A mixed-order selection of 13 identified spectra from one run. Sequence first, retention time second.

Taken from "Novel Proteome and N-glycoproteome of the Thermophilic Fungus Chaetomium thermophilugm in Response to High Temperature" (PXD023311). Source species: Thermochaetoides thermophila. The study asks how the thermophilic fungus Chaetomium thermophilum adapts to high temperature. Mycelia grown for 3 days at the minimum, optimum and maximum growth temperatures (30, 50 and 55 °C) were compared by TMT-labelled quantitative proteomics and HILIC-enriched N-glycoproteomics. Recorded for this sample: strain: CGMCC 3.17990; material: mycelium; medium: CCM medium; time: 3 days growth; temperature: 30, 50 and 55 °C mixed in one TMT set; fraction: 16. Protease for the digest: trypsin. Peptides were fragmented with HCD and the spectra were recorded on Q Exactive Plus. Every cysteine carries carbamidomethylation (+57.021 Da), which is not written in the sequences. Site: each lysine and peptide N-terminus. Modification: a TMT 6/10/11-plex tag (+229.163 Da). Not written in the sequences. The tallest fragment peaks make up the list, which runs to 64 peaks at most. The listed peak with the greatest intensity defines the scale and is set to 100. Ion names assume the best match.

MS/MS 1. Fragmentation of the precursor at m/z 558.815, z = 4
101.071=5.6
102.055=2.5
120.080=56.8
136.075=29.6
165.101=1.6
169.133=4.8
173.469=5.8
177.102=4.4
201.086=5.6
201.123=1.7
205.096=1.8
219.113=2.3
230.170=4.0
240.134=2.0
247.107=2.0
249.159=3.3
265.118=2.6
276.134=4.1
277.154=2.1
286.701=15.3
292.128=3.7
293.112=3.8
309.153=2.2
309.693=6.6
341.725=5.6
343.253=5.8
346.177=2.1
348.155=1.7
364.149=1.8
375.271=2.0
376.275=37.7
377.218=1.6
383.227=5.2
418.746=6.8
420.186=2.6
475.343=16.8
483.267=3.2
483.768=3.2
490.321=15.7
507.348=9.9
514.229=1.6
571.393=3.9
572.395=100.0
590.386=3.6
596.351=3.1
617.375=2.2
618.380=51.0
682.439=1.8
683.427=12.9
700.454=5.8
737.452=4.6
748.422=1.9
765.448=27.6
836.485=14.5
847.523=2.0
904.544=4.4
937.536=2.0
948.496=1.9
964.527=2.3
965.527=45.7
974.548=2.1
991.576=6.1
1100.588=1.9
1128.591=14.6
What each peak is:
101.071 Imm-Q
102.055 Imm-E
120.080 Imm-F
136.075 Imm-Y
177.102 GF-CO internal
201.086 AE internal
201.123 LS internal
205.096 GF internal
219.113 FA internal
230.170 tag ion
249.159 YL-CO internal
265.118 EY-CO internal
276.134 FQ internal
277.154 YL internal
286.701 y3^2+
292.128 SGF internal
293.112 EY internal
343.253 b1
348.155 FAE internal
364.149 AEY internal
376.275 y1
420.186 SGFQ internal
475.343 y2
490.321 b2
572.395 y3
590.386 a3
618.380 b3
682.439 y4-H2O
683.427 y4-NH3
700.454 y4
737.452 a4
748.422 b4-NH3
765.448 b4
836.485 b5
847.523 y5
904.544 y6
937.536 a6
948.496 b6-NH3
965.527 b6
974.548 y7-NH3
991.576 y7
1128.591 b7
Interpretation: LFQFAEYLSGFQPVK
Est. probability: 0.99
Lower-ranked matches: none
tR = 36.7 min

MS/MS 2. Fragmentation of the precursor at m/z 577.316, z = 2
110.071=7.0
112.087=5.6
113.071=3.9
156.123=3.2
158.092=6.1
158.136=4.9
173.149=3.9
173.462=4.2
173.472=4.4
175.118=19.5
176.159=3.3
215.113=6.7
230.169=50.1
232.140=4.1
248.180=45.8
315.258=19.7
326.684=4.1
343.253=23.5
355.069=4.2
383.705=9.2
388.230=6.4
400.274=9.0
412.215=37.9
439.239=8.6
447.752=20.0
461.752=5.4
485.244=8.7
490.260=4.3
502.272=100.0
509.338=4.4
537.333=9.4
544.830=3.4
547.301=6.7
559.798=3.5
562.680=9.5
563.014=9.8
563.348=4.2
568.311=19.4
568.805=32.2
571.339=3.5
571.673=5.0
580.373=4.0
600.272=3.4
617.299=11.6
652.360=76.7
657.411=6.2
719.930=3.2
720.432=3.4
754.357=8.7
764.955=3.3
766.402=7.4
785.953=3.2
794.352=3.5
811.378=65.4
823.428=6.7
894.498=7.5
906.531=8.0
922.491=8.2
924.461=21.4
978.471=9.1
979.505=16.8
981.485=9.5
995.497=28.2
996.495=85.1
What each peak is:
110.071 Imm-H
112.087 Imm-R-NH3
158.092 y1-NH3
175.118 y1
215.113 y2-NH3
230.169 tag ion
232.140 y2
315.258 a1
326.684 b4^2+
343.253 b1
383.705 b5^2+
388.230 y4
400.274 b2
412.215 b6^2+
461.752 b7^2+
485.244 y5-NH3
490.260 b8^2+
502.272 y5
509.338 a3
537.333 b3
568.311 parent-H2O^2+
568.805 parent-NH3^2+
600.272 y6-NH3
617.299 y6
652.360 b4
754.357 y7
766.402 b5
794.352 y8-NH3
811.378 y8
823.428 b6
894.498 a7
922.491 b7
979.505 b8
Interpretation: IGHDNGVGR
Est. probability: 0.99
Lower-ranked matches: none
tR = 7.5 min

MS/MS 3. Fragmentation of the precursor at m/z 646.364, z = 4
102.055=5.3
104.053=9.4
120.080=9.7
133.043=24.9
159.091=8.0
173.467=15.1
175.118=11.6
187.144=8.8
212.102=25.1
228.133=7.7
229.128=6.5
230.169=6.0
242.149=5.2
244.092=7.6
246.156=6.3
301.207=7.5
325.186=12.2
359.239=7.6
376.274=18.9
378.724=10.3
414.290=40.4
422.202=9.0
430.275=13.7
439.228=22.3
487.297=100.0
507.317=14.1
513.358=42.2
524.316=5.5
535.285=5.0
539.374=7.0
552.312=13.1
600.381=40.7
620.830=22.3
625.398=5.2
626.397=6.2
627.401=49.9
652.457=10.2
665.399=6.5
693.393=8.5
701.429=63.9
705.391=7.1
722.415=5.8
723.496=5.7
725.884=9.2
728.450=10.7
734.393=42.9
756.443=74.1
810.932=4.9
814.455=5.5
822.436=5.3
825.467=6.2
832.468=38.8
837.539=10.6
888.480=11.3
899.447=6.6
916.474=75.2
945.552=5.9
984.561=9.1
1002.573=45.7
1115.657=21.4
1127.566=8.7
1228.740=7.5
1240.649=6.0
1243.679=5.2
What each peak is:
102.055 Imm-E
104.053 Imm-M
133.043 Imm-C(cam)
175.118 y1
212.102 PN internal
228.133 NL internal
229.128 y2-NH3
230.169 tag ion
242.149 IGA internal
244.092 NE internal
246.156 y2
301.207 b1
325.186 PNL internal
359.239 y3
414.290 b2
430.275 y4
439.228 PNLN internal
487.297 y5
513.358 b3
552.312 PNLNL internal
600.381 y6
627.401 b4
665.399 PNLNLL internal
701.429 y7
728.450 a5
756.443 b5
814.455 y8-H2O
825.467 y16-NH3^2+
832.468 y8
888.480 a6
899.447 b6-NH3
916.474 b6
945.552 y9
984.561 y10-H2O
1002.573 y10
1115.657 y11
1127.566 b8
1228.740 y12
1240.649 b9
Interpretation: AIVNECPNLNLLGLMTIGAIAR
Est. probability: 0.99
Lower-ranked matches: none
tR = 36.3 min

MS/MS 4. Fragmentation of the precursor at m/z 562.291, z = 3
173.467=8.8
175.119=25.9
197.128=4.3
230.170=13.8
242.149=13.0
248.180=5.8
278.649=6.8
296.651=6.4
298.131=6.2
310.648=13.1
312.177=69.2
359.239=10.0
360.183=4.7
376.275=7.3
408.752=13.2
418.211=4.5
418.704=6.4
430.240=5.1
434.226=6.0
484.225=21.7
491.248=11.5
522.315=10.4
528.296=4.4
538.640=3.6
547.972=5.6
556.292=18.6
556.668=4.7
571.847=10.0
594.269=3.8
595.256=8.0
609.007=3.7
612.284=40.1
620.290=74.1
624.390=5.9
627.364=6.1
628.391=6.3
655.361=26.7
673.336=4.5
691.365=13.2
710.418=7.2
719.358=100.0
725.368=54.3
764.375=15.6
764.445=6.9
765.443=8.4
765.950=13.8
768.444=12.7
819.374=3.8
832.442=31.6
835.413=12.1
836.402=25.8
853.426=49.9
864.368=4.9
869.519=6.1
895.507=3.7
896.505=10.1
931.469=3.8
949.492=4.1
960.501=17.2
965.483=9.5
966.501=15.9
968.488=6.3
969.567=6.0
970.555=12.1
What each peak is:
175.119 y1
230.170 tag ion
242.149 IQ internal
298.131 y5-NH3^2+
312.177 y2
418.211 y7-H2O^2+
418.704 y7-NH3^2+
434.226 b2
484.225 y4
491.248 b3
556.292 parent-H2O^3+
594.269 y5-H2O
595.256 y5-NH3
612.284 y5
620.290 b4
655.361 b5-CH4SO
691.365 a5
719.358 b5
725.368 y6
768.444 b6-CH4SO
832.442 b6
835.413 y7-H2O
836.402 y7-NH3
853.426 y7
896.505 b7-CH4SO
949.492 y8-NH3
960.501 b7
966.501 y8
Interpretation: GM[Oxidation]GEVIQLQGDHR
Est. probability: 0.99
Lower-ranked matches: none
tR = 13.1 min

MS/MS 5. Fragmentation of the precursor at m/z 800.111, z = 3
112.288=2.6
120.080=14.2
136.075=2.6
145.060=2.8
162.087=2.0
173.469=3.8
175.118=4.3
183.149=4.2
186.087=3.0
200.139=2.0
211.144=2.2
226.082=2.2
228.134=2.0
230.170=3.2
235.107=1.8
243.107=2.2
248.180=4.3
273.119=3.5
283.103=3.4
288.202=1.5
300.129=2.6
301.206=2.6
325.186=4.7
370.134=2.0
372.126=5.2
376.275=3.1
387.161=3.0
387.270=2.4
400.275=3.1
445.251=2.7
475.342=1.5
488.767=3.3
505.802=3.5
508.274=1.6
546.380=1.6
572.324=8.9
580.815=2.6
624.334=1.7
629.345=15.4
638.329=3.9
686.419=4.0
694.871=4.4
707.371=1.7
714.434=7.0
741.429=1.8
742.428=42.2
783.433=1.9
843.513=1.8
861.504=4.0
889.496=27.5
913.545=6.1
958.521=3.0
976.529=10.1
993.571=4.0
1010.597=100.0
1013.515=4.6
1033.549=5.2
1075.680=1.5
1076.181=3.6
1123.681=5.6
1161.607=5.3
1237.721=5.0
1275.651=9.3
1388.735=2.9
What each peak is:
120.080 Imm-F
145.060 SG internal
175.118 y1
183.149 IP-CO internal
186.087 GQ internal
200.139 NI-CO internal
211.144 IP internal
228.134 NI internal
230.170 tag ion
235.107 FS internal
243.107 QN internal
273.119 SGQ internal
288.202 y2
300.129 GQN internal
301.206 b1
325.186 NIP internal
387.161 SGQN internal
387.270 y3
400.275 b2
505.802 y9^2+
572.324 b4
624.334 PLNLGE internal
629.345 b5
686.419 y6
714.434 a6
742.428 b6
783.433 y7-NH3
861.504 a7
889.496 b7
913.545 y8
958.521 b8-H2O
976.529 b8
993.571 y9-NH3
1010.597 y9
1033.549 b9
1123.681 y10
1161.607 b10
1237.721 y11
1275.651 b11
1388.735 b12
Interpretation: AVGDGLFSGQNIPLNLGEVLR
Est. probability: 0.99
Lower-ranked matches: none
tR = 34.2 min

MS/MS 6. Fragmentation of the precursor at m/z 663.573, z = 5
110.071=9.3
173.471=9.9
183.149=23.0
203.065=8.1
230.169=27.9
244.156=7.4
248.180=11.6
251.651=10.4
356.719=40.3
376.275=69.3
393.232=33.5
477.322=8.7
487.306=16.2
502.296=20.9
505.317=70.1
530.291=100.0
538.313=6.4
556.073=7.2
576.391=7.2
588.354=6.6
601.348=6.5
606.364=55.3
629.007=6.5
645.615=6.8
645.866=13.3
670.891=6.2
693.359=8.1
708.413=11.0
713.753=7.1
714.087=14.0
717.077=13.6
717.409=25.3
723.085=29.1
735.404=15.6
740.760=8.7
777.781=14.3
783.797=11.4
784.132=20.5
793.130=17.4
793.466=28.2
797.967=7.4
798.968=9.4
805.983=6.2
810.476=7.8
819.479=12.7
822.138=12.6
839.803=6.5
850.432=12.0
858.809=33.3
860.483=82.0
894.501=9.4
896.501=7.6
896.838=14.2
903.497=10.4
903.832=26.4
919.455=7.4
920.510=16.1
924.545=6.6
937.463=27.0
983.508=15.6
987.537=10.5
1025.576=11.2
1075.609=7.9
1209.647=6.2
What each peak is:
110.071 Imm-H
203.065 SD internal
230.169 tag ion
244.156 y2-H2O^2+
376.275 y1
393.232 b1
487.306 y2-H2O
502.296 a2
505.317 y2
530.291 b2
588.354 y3-H2O
601.348 GADK internal
606.364 y3
670.891 b8^2+
723.085 b15^3+
735.404 y4
777.781 y16^3+
793.130 b17^3+
793.466 b17^3+ 13C
822.138 b18^3+
839.803 y18^3+
850.432 y5
858.809 y19^3+
860.483 b19^3+
896.501 y20^3+
896.838 y20^3+ 13C
903.497 b20^3+
903.832 b20^3+ 13C
919.455 y6-H2O
937.463 y6
983.508 b7
987.537 y15^2+
1075.609 b15-NH3^2+
Interpretation: YHPIGADKPVIRPYTPISDETEK
Est. probability: 0.99
Lower-ranked matches: none
tR = 18.6 min

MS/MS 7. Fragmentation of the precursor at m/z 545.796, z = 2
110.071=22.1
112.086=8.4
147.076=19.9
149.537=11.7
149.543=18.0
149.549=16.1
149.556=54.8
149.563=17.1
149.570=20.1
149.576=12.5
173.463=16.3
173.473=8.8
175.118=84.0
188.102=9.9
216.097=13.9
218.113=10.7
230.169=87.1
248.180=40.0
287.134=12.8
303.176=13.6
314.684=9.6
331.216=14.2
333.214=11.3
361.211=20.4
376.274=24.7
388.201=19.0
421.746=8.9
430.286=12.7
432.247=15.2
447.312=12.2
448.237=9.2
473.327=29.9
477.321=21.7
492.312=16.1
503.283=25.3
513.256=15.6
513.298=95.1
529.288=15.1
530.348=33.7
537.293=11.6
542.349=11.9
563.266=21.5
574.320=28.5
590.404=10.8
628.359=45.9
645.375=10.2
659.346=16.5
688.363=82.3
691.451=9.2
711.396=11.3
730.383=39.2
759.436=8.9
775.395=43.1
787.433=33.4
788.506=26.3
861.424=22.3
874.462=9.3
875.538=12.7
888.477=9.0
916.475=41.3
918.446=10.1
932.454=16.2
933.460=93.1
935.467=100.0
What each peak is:
112.086 Imm-R-NH3
175.118 y1
230.169 tag ion
287.134 y2-NH3
333.214 a1
361.211 b1
432.247 b2
503.283 b3
574.320 b4
659.346 y6
688.363 b5
730.383 y7
759.436 a6
787.433 b6
888.477 a7
916.475 b7
Interpretation: MAAANVER
Est. probability: 0.99
Lower-ranked matches: none
tR = 10.7 min

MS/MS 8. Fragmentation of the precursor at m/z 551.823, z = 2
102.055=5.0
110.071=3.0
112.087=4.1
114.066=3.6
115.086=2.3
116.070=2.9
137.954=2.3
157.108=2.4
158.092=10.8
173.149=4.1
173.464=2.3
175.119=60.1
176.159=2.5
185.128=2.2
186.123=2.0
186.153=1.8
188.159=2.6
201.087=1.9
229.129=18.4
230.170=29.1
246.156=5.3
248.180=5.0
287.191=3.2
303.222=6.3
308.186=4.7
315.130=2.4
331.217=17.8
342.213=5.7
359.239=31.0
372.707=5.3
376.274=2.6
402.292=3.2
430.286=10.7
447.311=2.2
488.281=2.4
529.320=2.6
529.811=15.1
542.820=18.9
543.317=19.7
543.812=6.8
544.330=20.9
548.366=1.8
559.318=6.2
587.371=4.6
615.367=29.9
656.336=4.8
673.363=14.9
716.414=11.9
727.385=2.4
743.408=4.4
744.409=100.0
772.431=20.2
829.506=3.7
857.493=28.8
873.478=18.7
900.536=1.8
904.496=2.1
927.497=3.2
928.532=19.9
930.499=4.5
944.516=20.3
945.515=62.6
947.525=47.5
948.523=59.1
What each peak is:
102.055 Imm-E
112.087 Imm-R-NH3
157.108 y1-H2O
158.092 y1-NH3
175.119 y1
185.128 IA internal
201.087 AE internal
229.129 y2-NH3
230.170 tag ion
246.156 y2
303.222 a1
315.130 NAE internal
331.217 b1
342.213 y3-NH3
359.239 y3
402.292 a2
430.286 b2
488.281 y4
542.820 parent-H2O^2+
543.317 parent-H2O^2+ 13C
544.330 b3
559.318 y5
587.371 a4
615.367 b4
656.336 y6-NH3
673.363 y6
716.414 a5
727.385 b5-NH3
744.409 b5
772.431 y7
857.493 b6
900.536 a7
928.532 b7
Interpretation: TVNAEIAR
Est. probability: 0.99
Lower-ranked matches: none
tR = 11.8 min

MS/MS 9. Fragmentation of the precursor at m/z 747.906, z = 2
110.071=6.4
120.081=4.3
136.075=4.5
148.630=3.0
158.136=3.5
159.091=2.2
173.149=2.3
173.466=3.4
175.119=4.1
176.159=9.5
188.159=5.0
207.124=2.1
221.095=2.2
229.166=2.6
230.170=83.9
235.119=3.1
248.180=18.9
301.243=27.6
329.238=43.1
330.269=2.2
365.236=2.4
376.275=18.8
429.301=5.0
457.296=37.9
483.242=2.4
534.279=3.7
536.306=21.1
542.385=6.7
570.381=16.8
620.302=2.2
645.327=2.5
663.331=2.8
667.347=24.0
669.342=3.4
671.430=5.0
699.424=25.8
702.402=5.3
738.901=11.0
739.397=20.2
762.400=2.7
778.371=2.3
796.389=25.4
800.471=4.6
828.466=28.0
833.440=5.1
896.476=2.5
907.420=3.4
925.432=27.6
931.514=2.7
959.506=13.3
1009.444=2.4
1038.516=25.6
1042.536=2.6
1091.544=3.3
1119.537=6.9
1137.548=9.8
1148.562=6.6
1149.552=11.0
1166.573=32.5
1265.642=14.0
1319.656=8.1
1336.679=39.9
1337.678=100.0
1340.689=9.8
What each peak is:
230.170 tag ion
301.243 a1
329.238 b1
376.275 y1
429.301 a2
457.296 b2
536.306 y2
542.385 a3
570.381 b3
667.347 y3
671.430 a4
699.424 b4
738.901 parent-H2O^2+
739.397 parent-NH3^2+
778.371 y4-H2O
796.389 y4
800.471 a5
828.466 b5
907.420 y5-H2O
925.432 y5
931.514 a6
959.506 b6
1038.516 y6
1091.544 a7
1119.537 b7
1148.562 y7-H2O
1149.552 y7-NH3
1166.573 y7
Interpretation: VQLEEMCK
Est. probability: 0.99
Lower-ranked matches: none
tR = 20.5 min

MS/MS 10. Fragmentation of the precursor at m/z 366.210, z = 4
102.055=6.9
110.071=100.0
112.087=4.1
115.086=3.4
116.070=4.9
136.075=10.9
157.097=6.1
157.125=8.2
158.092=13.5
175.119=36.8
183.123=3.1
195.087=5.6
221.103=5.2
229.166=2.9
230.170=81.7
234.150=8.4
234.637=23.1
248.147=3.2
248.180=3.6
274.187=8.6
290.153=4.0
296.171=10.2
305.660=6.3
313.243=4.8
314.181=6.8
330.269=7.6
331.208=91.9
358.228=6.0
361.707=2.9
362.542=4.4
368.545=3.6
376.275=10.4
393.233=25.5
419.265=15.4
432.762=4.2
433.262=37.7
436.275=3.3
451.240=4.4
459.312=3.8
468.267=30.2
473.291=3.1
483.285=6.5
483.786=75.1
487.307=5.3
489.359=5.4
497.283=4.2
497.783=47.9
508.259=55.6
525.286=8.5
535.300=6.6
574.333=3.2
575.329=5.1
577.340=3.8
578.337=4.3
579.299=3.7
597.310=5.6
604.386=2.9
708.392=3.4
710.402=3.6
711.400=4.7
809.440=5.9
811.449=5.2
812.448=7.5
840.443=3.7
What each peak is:
102.055 Imm-E
110.071 Imm-H
112.087 Imm-R-NH3
136.075 Imm-Y
157.097 GV internal
158.092 y1-NH3
175.119 y1
195.087 HG internal
230.170 tag ion
234.637 y4^2+
274.187 y2
290.153 y5-H2O^2+
314.181 y3-NH3
331.208 y3
361.707 parent-H2O^4+
393.233 b1
433.262 b3^2+
451.240 y4-NH3
459.312 KE-CO internal
468.267 y4
473.291 DK internal
487.307 KE internal
497.783 b4^2+
508.259 b2
535.300 y7^2+
579.299 y5-H2O
597.310 y5
Interpretation: YDKEHGVR
Est. probability: 0.99
Lower-ranked matches: none
tR = 7.8 min

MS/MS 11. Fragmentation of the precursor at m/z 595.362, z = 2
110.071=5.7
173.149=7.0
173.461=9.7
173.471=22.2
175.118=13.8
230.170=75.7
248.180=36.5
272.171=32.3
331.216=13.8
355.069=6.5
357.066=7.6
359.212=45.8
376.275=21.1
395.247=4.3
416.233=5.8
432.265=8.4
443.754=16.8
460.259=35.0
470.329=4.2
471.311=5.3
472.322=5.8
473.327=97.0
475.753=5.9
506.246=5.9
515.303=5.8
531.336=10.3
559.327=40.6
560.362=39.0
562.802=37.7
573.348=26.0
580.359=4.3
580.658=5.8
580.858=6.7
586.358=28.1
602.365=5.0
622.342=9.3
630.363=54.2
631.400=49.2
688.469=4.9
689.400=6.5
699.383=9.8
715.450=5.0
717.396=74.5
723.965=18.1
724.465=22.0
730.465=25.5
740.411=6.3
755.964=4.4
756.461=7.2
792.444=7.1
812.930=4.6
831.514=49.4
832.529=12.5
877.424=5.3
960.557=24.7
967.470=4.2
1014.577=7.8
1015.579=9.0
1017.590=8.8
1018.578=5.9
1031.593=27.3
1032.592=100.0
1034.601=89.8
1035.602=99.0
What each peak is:
230.170 tag ion
331.216 a1
359.212 b1
376.275 y1
432.265 a2
460.259 b2
473.327 y2
531.336 a3
559.327 b3
560.362 y3
586.358 parent-H2O^2+
602.365 a4
630.363 b4
631.400 y4
689.400 a5
699.383 b5-H2O
717.396 b5
730.465 y5
831.514 y6
Interpretation: ETVASPK
Est. probability: 0.99
Lower-ranked matches: none
tR = 10.9 min

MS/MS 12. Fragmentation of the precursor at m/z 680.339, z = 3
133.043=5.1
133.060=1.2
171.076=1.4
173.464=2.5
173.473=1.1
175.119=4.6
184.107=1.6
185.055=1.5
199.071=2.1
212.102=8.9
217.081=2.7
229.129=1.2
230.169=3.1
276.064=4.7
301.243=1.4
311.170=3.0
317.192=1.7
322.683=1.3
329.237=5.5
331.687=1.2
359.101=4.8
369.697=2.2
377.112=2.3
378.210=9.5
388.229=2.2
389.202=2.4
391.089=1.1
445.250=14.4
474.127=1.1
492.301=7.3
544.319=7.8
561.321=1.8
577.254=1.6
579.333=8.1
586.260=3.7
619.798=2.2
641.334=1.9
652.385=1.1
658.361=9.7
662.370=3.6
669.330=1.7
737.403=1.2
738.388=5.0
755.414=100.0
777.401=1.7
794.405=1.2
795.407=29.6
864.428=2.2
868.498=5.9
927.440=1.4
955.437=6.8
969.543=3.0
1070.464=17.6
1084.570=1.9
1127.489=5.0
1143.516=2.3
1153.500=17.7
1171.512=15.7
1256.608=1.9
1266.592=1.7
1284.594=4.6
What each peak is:
133.043 Imm-C(cam)
175.119 y1
184.107 PN-CO internal
199.071 TD-H2O internal
212.102 PN internal
217.081 TD internal
229.129 y2-NH3
230.169 tag ion
276.064 DC internal
301.243 a1
311.170 PNV internal
317.192 y3
329.237 b1
359.101 TDC-H2O internal
369.697 y8-NH3^2+
377.112 TDC internal
378.210 y8^2+
388.229 y4
391.089 DCD internal
445.250 y5
492.301 b2
544.319 y6
561.321 b3-H2O
579.333 b3
641.334 y7-NH3
658.361 y7
662.370 b4-H2O
738.388 y8-NH3
755.414 y8
777.401 b5-H2O
795.407 b5
868.498 y9
927.440 a6
955.437 b6
969.543 y10
1070.464 b7
1084.570 y11
1143.516 a8
1153.500 b8-H2O
1171.512 b8
1256.608 a9
1266.592 b9-H2O
1284.594 b9
Interpretation: VYSTDCDTLPNVGAAAR
Est. probability: 0.99
Lower-ranked matches: none
tR = 20.1 min

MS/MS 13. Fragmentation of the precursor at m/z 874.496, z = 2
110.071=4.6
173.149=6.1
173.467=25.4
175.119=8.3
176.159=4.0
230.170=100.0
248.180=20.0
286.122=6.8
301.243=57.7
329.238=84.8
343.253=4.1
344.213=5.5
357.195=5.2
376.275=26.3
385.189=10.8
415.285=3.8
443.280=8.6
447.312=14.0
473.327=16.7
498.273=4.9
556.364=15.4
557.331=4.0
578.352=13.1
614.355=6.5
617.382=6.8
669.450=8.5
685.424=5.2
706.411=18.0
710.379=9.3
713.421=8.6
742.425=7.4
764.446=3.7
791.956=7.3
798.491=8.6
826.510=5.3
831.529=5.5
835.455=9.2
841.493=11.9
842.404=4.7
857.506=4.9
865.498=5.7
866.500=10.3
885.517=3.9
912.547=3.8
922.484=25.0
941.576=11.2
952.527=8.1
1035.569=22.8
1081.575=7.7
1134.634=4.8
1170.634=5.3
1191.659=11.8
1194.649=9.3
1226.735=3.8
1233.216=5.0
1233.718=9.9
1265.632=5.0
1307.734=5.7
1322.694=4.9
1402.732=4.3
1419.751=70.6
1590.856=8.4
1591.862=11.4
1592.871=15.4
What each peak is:
230.170 tag ion
286.122 PMG internal
301.243 a1
329.238 b1
376.275 y1
385.189 PMGV internal
447.312 y2
498.273 PMGVL internal
557.331 b3
578.352 y3
614.355 b4
685.424 a5
706.411 y4
710.379 y11^2+
713.421 b5
826.510 b6
835.455 y5
922.484 y6
1035.569 y7
1134.634 y8
1170.634 b9
1191.659 y9
1322.694 y10
1402.732 y11-NH3
1419.751 y11
Interpretation: VPMGVLSEQMAK
Est. probability: 0.99
Lower-ranked matches: none
tR = 26.9 min